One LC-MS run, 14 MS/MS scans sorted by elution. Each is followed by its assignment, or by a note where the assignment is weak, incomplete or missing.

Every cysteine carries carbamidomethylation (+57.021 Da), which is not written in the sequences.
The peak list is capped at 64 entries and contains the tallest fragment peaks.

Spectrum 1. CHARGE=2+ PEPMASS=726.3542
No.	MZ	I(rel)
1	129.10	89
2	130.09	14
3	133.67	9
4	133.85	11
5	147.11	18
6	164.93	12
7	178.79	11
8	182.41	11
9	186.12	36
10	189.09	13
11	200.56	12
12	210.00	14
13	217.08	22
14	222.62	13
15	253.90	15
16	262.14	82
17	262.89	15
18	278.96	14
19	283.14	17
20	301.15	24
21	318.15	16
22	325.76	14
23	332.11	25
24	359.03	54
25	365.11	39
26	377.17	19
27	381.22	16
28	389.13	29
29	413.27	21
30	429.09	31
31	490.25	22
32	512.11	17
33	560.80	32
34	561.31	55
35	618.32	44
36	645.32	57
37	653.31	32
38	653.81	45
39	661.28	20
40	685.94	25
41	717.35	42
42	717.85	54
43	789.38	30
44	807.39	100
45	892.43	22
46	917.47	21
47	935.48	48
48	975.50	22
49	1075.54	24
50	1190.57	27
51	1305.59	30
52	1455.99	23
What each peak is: 147.11 y1 +K | 262.14 y2 +D | 377.17 y3 +D | 490.25 y4 +L | 653.31 y5 +Y | 807.39 y7 +PG | 935.48 y8 +K | 560.80 y10^2 +GK | 618.32 y11^2 +D | 217.08 b2 +SE | 332.11 b3 +D | 389.13 b4 +G | 645.32 b6 +KK | 1075.54 b10 | 1190.57 b11 +D | 1305.59 b12 +D | 129.10 y1-H2O | 130.09 y1-NH3 | 789.38 y7-H2O | 917.47 y8-H2O | 189.09 a2 | 717.35 parent-H2O^2 | 717.85 parent-NH3^2 | 186.12 internal GK | 301.15 internal DGK | 318.15 internal PGY | 661.28 internal PGYLDD
Best hit: SEDGKKPGYLDDK (confidence 99%)
Molecular formula: C62H98N16O24
Theoretical neutral mass: 1450.6940 Da
Precursor mass error: -0.1 ppm
Protein match: Glucose-6-phosphate 1-dehydrogenase (ZWF1, A0A1D8PEG2)
Location: 297-309

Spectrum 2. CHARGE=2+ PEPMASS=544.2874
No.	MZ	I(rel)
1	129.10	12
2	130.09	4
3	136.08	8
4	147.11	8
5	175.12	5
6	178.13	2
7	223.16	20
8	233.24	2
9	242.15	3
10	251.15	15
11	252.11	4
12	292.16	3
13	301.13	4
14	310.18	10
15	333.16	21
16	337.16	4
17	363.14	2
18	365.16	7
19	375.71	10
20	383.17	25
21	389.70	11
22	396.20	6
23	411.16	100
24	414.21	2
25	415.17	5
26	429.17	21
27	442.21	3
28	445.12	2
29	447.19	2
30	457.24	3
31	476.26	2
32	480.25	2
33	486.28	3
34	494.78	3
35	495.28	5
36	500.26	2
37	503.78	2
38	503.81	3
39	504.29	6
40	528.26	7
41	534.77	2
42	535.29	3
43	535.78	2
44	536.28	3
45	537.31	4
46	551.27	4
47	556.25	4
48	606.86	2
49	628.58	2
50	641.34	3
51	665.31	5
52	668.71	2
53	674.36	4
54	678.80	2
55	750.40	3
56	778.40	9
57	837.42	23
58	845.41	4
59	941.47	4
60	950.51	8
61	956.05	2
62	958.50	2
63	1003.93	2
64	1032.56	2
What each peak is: 147.11 y1 +K | 310.18 y2 +Y | 537.31 y4 +NL | 674.36 y5 +H | 837.42 y6 +Y | 950.51 y7 +L | 251.15 b2 +HL | 414.21 b3 +Y | 551.27 b4 +H | 665.31 b5 +N | 333.16 b5^2 | 778.40 b6 +L | 389.70 b6^2 | 129.10 y1-H2O | 130.09 y1-NH3 | 292.16 y2-H2O | 396.20 b3-H2O | 223.16 a2 | 750.40 a6 | 535.29 parent-H2O^2 | 535.78 parent-NH3^2 | 415.17 internal YHN | 528.26 internal LYHN | 136.08 Imm-Y | 536.28 parent-NH3^2 isotope
Best hit: HLYHNLYK (confidence 99%)
Molecular formula: C52H74N14O12
Theoretical neutral mass: 1086.5611 Da
Precursor mass error: -0.8 ppm
Protein match: Large ribosomal subunit protein eL19 (RPL19A, A0A1D8PK40)
Location: 118-125

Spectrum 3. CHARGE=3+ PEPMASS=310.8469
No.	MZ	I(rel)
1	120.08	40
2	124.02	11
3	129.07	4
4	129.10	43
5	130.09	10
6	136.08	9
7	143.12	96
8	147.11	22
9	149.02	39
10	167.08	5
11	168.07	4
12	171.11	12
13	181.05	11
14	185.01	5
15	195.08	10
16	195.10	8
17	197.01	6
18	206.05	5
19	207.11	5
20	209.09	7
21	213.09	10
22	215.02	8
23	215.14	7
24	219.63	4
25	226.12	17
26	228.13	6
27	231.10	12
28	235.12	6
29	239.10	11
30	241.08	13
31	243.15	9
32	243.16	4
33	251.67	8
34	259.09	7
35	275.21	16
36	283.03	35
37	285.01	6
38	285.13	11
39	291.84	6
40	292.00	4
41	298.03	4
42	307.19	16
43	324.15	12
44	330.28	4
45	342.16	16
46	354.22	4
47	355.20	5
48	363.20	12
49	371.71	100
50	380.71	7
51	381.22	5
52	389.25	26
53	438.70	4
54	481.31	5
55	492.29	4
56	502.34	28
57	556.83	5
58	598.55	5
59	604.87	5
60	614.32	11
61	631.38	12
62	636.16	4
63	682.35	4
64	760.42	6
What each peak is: 147.11 y1 +K | 275.21 y2 +K | 389.25 y3 +N | 502.34 y4 +L | 251.67 y4^2 | 631.38 y5 +E | 760.42 y6 +E | 380.71 y6^2 | 291.84 y7^3 +L | 171.11 b2 +GL | 129.10 y1-H2O | 130.09 y1-NH3 | 243.16 y4-NH3^2 | 307.19 y5-H2O^2 | 371.71 y6-H2O^2 | 143.12 a2 | 228.13 internal LN | 231.10 internal EE-CO | 241.08 internal EE-H2O | 243.15 internal NK | 259.09 internal EE
Best hit: GLEELNKK (confidence 99%)
Molecular formula: C40H71N11O14
Theoretical neutral mass: 929.5182 Da
Precursor mass error: +0.7 ppm
Protein match: Glutathione peroxidase (GPX31, Q59WW7)
Location: 44-51

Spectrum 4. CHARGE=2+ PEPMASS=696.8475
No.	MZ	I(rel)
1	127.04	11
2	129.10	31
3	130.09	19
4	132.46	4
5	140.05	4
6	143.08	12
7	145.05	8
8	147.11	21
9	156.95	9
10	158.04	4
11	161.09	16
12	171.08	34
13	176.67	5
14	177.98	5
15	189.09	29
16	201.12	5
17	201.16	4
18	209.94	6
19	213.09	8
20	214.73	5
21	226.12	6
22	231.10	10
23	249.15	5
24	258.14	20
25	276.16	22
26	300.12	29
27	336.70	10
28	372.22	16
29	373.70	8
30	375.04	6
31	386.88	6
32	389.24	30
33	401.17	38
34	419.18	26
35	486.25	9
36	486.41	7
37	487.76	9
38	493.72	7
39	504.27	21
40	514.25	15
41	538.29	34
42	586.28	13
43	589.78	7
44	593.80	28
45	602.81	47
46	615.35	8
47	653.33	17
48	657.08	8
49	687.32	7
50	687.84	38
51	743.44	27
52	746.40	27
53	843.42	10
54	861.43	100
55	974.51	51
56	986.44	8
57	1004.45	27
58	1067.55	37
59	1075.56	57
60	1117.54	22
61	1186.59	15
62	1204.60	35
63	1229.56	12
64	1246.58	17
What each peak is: 147.11 y1 +K | 276.16 y2 +E | 389.24 y3 +I | 504.27 y4 +D | 746.40 y6 +NK | 373.70 y6^2 | 861.43 y7 +D | 974.51 y8 +I | 487.76 y8^2 | 1075.56 y9 +T | 538.29 y9^2 | 1204.60 y10 +E | 602.81 y10^2 | 653.33 y11^2 +T | 189.09 b2 +ST | 419.18 b4 +ET | 1004.45 b9 | 1117.54 b10 +I | 1246.58 b11 +E | 129.10 y1-H2O | 130.09 y1-NH3 | 258.14 y2-H2O | 486.25 y4-H2O | 843.42 y7-H2O | 1186.59 y10-H2O | 593.80 y10-H2O^2 | 171.08 b2-H2O | 300.12 b3-H2O | 401.17 b4-H2O | 514.25 b5-H2O | 986.44 b9-H2O | 493.72 b9-H2O^2 | 1229.56 b11-NH3 | 161.09 a2 | 687.84 parent-H2O^2 | 213.09 internal TE-H2O | 231.10 internal TE
Best hit: STETIDNKDIEK (confidence 99%)
Molecular formula: C57H97N15O25
Theoretical neutral mass: 1391.6780 Da
Precursor mass error: +1.8 ppm
Protein match: Elongation factor 3 (CEF3, P25997)
Location: 200-211

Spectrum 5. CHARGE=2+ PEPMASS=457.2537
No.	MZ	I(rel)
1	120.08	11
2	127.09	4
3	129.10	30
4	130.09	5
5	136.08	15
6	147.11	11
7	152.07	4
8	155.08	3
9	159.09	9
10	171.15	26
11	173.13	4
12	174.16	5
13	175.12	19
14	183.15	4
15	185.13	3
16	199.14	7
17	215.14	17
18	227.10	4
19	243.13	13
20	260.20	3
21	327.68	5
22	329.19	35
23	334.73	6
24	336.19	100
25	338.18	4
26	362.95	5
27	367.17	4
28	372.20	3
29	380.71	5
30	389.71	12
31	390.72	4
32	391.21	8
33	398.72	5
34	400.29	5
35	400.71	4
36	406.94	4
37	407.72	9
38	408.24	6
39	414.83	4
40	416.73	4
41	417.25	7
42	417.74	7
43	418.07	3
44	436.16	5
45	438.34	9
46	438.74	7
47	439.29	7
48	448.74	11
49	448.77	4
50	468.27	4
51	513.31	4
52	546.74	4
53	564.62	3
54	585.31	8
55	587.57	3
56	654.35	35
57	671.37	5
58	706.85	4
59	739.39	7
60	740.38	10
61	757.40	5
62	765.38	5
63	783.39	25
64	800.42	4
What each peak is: 175.12 y1 +R | 329.19 y3 +PG | 671.37 y5 +WR | 336.19 y5^2 | 800.42 y6 +E | 400.71 y6^2 | 243.13 b2 +IE | 585.31 b4 +WR | 739.39 b6 +PG | 468.27 y4-NH3 | 654.35 y5-NH3 | 327.68 y5-NH3^2 | 783.39 y6-NH3 | 215.14 a2 | 448.74 parent-NH3^2 | 127.09 internal PG-CO | 155.08 internal PG | 159.09 Imm-W
Best hit: IEWRPGR (confidence 70%)

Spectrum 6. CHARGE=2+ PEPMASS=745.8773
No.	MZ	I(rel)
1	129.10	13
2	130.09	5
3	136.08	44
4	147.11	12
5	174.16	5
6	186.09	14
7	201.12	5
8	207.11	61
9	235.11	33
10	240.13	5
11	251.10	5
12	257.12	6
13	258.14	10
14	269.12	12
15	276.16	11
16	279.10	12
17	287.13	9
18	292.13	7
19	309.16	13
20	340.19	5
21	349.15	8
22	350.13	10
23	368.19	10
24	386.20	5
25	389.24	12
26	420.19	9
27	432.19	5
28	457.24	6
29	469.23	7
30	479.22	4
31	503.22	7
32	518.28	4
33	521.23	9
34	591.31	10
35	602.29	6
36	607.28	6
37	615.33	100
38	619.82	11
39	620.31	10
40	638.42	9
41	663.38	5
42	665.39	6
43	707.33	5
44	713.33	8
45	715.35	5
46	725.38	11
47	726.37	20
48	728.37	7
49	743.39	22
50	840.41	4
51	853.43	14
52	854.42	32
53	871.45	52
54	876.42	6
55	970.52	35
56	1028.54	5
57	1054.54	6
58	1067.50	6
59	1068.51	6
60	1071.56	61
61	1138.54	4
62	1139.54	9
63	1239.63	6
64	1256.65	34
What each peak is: 147.11 y1 +K | 276.16 y2 +E | 389.24 y3 +I | 615.33 y5 +PE | 743.39 y6 +Q | 871.45 y7 +Q | 970.52 y8 +V | 1071.56 y9 +T | 1256.65 y11 +GQ | 235.11 b2 +AY | 292.13 b3 +G | 420.19 b4 +Q | 521.23 b5 +T | 620.31 b6 +V | 876.42 b8 +QQ | 129.10 y1-H2O | 130.09 y1-NH3 | 258.14 y2-H2O | 725.38 y6-H2O | 726.37 y6-NH3 | 853.43 y7-H2O | 854.42 y7-NH3 | 1054.54 y9-NH3 | 591.31 y10-H2O^2 | 1239.63 y11-NH3 | 619.82 y11-H2O^2 | 503.22 b5-H2O | 602.29 b6-H2O | 207.11 a2 | 186.09 internal GQ | 201.12 internal TV | 257.12 internal QQ | 269.12 internal GQT-H2O | 287.13 internal GQT | 340.19 internal PEI | 349.15 internal YGQ | 386.20 internal GQTV | 457.24 internal QTVQ | 469.23 internal PEIE | 136.08 Imm-Y
Best hit: AYGQTVQQPEIEK (confidence 99%)
Molecular formula: C65H103N17O23
Theoretical neutral mass: 1489.7413 Da
Precursor mass error: -0.8 ppm
Protein match: Isocitrate lyase (ICL1, Q9P8Q7)
Location: 489-501

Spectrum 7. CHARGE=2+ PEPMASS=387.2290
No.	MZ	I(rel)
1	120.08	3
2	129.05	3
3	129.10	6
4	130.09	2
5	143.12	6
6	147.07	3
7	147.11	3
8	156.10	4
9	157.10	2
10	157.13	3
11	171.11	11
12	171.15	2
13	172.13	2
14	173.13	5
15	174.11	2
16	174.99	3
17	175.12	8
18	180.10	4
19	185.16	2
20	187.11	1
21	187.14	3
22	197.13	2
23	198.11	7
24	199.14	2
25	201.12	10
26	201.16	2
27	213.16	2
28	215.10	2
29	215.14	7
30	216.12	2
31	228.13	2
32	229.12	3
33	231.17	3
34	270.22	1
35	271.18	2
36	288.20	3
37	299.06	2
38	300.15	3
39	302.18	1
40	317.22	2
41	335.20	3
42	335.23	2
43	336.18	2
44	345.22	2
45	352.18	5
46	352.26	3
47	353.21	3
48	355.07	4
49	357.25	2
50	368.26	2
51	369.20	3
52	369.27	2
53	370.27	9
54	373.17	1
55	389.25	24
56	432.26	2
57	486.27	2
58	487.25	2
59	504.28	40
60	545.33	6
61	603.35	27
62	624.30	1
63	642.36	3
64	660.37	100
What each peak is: 175.12 y1 +R | 288.20 y2 +I | 389.25 y3 +T | 504.28 y4 +D | 603.35 y5 +V | 302.18 y5^2 | 660.37 y6 +G | 171.11 b2 +LG | 271.18 y2-NH3 | 486.27 y4-H2O | 487.25 y4-NH3 | 642.36 y6-H2O | 143.12 a2 | 129.10 internal GV-CO | 157.10 internal GV | 187.11 internal VD-CO | 187.14 internal TI-CO | 197.13 internal TI-H2O | 215.10 internal VD | 215.14 internal TI | 373.17 internal GVDT
Best hit: LGVDTIR (confidence 99%)
Molecular formula: C33H60N10O11
Theoretical neutral mass: 772.4443 Da
Precursor mass error: -1.1 ppm
Protein match: Heat shock protein 60, mitochondrial (HSP60, O74261)
Location: 457-463

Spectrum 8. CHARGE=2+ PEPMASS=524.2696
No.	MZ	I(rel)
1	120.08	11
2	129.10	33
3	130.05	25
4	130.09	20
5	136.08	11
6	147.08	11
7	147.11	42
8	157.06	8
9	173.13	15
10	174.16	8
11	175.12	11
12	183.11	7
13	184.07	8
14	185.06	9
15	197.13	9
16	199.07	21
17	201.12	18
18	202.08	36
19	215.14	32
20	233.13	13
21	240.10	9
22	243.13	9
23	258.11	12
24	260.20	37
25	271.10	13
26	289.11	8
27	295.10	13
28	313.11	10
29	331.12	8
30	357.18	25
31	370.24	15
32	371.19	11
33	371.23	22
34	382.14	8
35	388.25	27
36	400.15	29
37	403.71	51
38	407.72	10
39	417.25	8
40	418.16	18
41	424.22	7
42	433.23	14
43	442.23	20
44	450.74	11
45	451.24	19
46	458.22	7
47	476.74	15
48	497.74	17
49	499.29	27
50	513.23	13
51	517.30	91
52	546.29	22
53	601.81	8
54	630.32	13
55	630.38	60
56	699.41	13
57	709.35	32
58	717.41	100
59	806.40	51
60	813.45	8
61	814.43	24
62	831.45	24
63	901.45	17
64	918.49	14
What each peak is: 147.11 y1 +K | 260.20 y2 +L | 388.25 y3 +Q | 517.30 y4 +E | 630.38 y5 +L | 717.41 y6 +S | 831.45 y7 +N | 918.49 y8 +S | 130.05 b1 +[+42.0106]-S | 331.12 b3 +SN | 418.16 b4 +S | 129.10 y1-H2O | 130.09 y1-NH3 | 370.24 y3-H2O | 371.23 y3-NH3 | 499.29 y4-H2O | 699.41 y6-H2O | 813.45 y7-H2O | 814.43 y7-NH3 | 407.72 y7-NH3^2 | 901.45 y8-NH3 | 450.74 y8-H2O^2 | 451.24 y8-NH3^2 | 199.07 b2-H2O | 313.11 b3-H2O | 400.15 b4-H2O | 513.23 b5-H2O | 173.13 internal SL-CO | 183.11 internal SL-H2O | 184.07 internal SN-H2O | 201.12 internal SL | 202.08 internal SN | 215.14 internal LE-CO | 240.10 internal EQ-H2O | 243.13 internal LE | 258.11 internal EQ | 271.10 internal SNS-H2O | 289.11 internal SNS | 371.19 internal LEQ | 458.22 internal SLEQ
Best hit: [+42.0106]-SSNSLEQLK (confidence 99%)
Molecular formula: C43H74N12O18
Theoretical neutral mass: 1046.5244 Da
Precursor mass error: +0.2 ppm
Protein match: Transaldolase (TAL1, Q5A017)
Location: 2-10

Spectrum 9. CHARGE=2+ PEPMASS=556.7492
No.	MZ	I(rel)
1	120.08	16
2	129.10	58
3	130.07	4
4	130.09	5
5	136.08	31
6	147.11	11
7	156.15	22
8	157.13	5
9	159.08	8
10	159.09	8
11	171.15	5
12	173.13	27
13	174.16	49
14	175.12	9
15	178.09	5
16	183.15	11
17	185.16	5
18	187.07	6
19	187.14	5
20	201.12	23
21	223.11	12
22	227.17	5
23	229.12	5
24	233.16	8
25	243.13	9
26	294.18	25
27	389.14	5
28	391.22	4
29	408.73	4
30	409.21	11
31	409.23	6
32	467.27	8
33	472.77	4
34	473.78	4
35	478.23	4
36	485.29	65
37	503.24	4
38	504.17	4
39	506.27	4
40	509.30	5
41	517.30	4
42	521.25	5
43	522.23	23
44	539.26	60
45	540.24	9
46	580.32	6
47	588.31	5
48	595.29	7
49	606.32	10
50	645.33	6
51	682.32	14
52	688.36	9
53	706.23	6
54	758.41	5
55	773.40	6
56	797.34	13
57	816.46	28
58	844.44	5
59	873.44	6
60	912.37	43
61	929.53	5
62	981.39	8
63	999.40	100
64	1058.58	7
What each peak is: 147.11 y1 +K | 294.18 y2 +F | 409.21 y3 +D | 595.29 y4 +W | 682.32 y5 +S | 797.34 y6 +D | 912.37 y7 +D | 999.40 y8 +S | 201.12 b2 +IS | 129.10 y1-H2O | 130.09 y1-NH3 | 981.39 y8-H2O | 173.13 a2 | 389.14 internal DSW | 504.17 internal DDSW | 120.08 Imm-F | 159.09 Imm-W
Best hit: ISDDSWDFK (confidence 99%)
Molecular formula: C50H69N11O18
Theoretical neutral mass: 1111.4822 Da
Precursor mass error: +1.5 ppm
Protein match: Pyruvate dehydrogenase E1 component subunit alpha (PDA1, Q5A0Z9)
Location: 384-392

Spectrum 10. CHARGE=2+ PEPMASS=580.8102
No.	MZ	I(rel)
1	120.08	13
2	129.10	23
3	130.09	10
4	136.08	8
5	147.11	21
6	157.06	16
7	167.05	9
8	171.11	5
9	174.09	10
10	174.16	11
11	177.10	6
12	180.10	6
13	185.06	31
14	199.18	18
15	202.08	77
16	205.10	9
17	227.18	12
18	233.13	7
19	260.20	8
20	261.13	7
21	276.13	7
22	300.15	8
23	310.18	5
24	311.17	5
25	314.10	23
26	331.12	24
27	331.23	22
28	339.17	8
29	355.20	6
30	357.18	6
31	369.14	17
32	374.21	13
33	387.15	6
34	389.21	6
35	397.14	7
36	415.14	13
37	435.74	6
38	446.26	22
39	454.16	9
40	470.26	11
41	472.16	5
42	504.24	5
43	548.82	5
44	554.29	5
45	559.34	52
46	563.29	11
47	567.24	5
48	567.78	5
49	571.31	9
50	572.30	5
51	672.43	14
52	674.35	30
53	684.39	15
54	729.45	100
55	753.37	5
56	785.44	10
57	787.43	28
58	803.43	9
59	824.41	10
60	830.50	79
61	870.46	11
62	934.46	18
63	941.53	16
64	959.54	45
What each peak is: 147.11 y1 +K | 260.20 y2 +I | 331.23 y3 +A | 446.26 y4 +D | 559.34 y5 +L | 672.43 y6 +I | 729.45 y7 +G | 830.50 y8 +T | 959.54 y9 +E | 202.08 b2 +SN | 331.12 b3 +E | 129.10 y1-H2O | 130.09 y1-NH3 | 941.53 y9-H2O | 185.06 b2-NH3 | 314.10 b3-NH3 | 415.14 b4-NH3 | 472.16 b5-NH3 | 174.09 a2 | 572.30 parent-NH3^2 | 171.11 internal GI | 199.18 internal IL-CO | 227.18 internal IL | 300.15 internal LDA
Best hit: SNETGILDAIK (confidence 99%)
Molecular formula: C49H85N13O19
Theoretical neutral mass: 1159.6085 Da
Precursor mass error: -2.3 ppm
Protein match: ATP synthase subunit alpha (ATP1, A0A1D8PDC4)
Location: 512-522

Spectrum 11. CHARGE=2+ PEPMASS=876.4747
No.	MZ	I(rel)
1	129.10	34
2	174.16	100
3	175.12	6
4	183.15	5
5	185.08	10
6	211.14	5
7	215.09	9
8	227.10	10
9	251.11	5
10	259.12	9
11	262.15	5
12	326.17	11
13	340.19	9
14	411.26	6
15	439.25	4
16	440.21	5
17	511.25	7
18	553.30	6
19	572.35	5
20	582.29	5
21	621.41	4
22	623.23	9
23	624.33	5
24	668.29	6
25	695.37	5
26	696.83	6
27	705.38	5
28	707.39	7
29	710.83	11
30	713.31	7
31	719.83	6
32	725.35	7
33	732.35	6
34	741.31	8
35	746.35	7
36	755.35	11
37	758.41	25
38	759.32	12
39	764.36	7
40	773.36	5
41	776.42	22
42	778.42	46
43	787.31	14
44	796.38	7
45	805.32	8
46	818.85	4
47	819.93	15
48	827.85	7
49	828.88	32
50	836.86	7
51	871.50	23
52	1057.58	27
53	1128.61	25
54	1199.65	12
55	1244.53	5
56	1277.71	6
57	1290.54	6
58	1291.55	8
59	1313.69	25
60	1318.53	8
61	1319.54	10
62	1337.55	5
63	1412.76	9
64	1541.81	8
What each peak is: 175.12 y1 +R | 572.35 y5 | 758.41 y7 +GE | 871.50 y8 +L | 1057.58 y9 +W | 1128.61 y10 +A | 1199.65 y11 +A | 1313.69 y12 +N | 1412.76 y13 +V | 1541.81 y14 +E | 819.93 y15^2 +P | 211.14 b2 +IP | 340.19 b3 +E | 439.25 b4 +V | 553.30 b5 +N | 624.33 b6 +A | 695.37 b7 +A | 183.15 a2 | 411.26 a4 | 326.17 internal PEV | 440.21 internal PEVN | 511.25 internal PEVNA | 582.29 internal PEVNAA
Best hit: IPEVNAAWLGEQGVIR (confidence 99%)
Molecular formula: C79H126N22O23
Theoretical neutral mass: 1750.9366 Da
Precursor mass error: -1.0 ppm
Protein match: Acetyltransferase component of pyruvate dehydrogenase complex (LAT1, Q5AGX8)
Location: 317-332

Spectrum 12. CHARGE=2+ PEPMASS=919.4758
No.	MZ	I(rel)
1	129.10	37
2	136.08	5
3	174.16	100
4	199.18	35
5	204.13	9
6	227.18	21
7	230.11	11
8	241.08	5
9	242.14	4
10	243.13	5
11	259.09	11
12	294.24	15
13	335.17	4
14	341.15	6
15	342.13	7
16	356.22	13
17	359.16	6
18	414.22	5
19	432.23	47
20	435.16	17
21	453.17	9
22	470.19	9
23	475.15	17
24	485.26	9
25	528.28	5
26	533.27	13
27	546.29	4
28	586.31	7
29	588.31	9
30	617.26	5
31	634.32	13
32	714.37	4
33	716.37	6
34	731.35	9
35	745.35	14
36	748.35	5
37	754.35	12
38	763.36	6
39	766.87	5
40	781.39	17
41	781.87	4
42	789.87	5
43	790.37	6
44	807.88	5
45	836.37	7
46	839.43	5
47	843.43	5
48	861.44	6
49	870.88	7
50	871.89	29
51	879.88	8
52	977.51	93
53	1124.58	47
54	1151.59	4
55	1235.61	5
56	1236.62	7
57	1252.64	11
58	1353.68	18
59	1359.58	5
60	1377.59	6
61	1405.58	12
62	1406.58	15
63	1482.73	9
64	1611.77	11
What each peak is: 204.13 y2 +GK | 335.17 y3 +M | 432.23 y4 +P | 533.27 y5 +T | 634.32 y6 +T | 781.39 y7 +F | 977.51 y9 +PV | 1124.58 y10 +F | 1252.64 y11 +Q | 1353.68 y12 +T | 1482.73 y13 +E | 1611.77 y14 +E | 227.18 b2 +LI | 356.22 b3 +E | 485.26 b4 +E | 586.31 b5 +T | 714.37 b6 +Q | 861.44 b7 +F | 129.10 y1-H2O | 414.22 y4-H2O | 1235.61 y11-NH3 | 843.43 b7-H2O | 199.18 a2 | 230.11 internal TQ | 241.08 internal EE-H2O | 243.13 internal IE | 259.09 internal EE | 341.15 internal ETQ-H2O | 359.16 internal ETQ | 546.29 internal PVFTT | 1236.62 y11-NH3 isotope
Best hit: LIEETQFPVFTTPMGK (confidence 99%)
Molecular formula: C85H132N18O25S
Theoretical neutral mass: 1836.9332 Da
Precursor mass error: +2.1 ppm
Protein match: Pyruvate decarboxylase (PDC11, P83779)
Location: 236-251

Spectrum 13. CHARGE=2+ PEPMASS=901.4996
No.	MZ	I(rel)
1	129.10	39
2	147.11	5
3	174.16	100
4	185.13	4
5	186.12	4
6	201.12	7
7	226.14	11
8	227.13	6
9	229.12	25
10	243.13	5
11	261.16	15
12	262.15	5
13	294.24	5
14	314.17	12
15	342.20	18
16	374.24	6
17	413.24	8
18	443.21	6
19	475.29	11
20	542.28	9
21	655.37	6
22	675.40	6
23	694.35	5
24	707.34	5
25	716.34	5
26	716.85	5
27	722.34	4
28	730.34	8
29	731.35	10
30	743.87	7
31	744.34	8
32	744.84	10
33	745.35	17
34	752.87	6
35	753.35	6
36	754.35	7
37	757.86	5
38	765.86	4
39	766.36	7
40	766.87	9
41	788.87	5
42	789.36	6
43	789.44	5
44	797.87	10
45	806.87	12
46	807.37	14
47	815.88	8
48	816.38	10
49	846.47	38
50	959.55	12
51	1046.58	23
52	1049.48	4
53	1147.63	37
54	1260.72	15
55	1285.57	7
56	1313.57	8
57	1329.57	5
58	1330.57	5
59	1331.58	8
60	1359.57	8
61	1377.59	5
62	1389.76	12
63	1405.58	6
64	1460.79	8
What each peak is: 147.11 y1 +K | 261.16 y2 +N | 374.24 y3 +I | 475.29 y4 +T | 675.40 y6 +SL | 789.44 y7 +N | 846.47 y8 +G | 959.55 y9 +I | 1046.58 y10 +S | 1147.63 y11 +T | 1260.72 y12 +L | 1389.76 y13 +E | 1460.79 y14 +A | 229.12 b2 +VE | 342.20 b3 +L | 413.24 b4 +A | 542.28 b5 +E | 655.37 b6 +L | 129.10 y1-H2O | 201.12 a2 | 314.17 internal ELA | 443.21 internal ELAE
Best hit: VELAELTSIGNSLTINK (confidence 99%)
Molecular formula: C78H136N20O28
Theoretical neutral mass: 1800.9833 Da
Precursor mass error: +0.8 ppm
Protein match: Ecm33p (ECM33, A0A1D8PCY4)
Location: 246-262

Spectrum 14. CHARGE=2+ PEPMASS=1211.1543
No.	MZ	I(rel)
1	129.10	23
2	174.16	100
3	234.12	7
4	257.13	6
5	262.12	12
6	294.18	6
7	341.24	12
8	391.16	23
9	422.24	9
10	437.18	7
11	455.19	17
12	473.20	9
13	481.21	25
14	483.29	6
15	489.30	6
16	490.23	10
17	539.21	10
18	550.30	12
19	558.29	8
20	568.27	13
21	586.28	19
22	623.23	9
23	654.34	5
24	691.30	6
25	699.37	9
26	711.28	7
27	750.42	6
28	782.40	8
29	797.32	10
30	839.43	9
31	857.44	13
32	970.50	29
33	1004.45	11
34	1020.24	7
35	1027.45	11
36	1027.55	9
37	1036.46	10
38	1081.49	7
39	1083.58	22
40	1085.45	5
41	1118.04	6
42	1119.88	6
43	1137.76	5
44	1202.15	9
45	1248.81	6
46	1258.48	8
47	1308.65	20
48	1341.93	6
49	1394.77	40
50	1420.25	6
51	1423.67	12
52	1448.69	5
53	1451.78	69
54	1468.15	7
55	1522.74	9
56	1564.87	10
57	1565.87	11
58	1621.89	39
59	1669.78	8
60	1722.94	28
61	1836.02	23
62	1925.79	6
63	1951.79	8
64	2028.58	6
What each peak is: 294.18 y2 +FK | 422.24 y4 +GA | 550.30 y5 +Q | 750.42 y7 +SL | 1083.58 y10 +LGY | 1394.77 y13 +PTI | 1564.87 y15 +LG | 1621.89 y16 +G | 1722.94 y17 +T | 1836.02 y18 +L | 473.20 b6 | 586.28 b7 +L | 699.37 b8 +L | 857.44 b10 +TG | 1027.55 b12 +LG | 129.10 y1-H2O | 455.19 b6-H2O | 568.27 b7-H2O | 782.40 b9-H2O | 839.43 b10-H2O | 558.29 a7 | 1202.15 parent-H2O^2 | 257.13 internal QGA | 1565.87 y15 isotope
Best hit: SEGAGALLTGLGPTILGYSLQGAFK (confidence 99%)
Molecular formula: C110H177N27O34
Theoretical neutral mass: 2420.2951 Da
Precursor mass error: -0.4 ppm
Protein match: Mitochondrial thiamine pyrophosphate carrier 1 (MIR1, Q5AP79)
Location: 66-90

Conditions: Species: Candida albicans. Protease: trypsin. The instrument used was Q Exactive HF.